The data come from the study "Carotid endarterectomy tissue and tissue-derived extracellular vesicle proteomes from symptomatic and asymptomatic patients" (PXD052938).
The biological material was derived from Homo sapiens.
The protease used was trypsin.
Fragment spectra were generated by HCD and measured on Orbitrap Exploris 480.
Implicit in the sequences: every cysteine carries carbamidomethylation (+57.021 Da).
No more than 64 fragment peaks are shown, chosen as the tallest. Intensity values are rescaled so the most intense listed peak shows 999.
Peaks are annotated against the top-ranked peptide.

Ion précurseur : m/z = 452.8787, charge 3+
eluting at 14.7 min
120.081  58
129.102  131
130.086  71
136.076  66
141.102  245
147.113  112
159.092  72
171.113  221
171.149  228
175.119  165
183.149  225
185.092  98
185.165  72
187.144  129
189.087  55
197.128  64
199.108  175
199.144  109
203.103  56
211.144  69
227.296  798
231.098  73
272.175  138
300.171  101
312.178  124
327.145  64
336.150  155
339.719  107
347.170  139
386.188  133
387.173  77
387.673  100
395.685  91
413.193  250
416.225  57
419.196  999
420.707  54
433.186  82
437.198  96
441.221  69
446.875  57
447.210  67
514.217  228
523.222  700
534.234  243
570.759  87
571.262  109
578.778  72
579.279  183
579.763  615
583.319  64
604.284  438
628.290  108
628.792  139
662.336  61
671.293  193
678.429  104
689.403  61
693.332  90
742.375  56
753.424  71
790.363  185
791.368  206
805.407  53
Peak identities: nothing assigned
Rank 1: unassigned
Observed mass: 1355.614 Da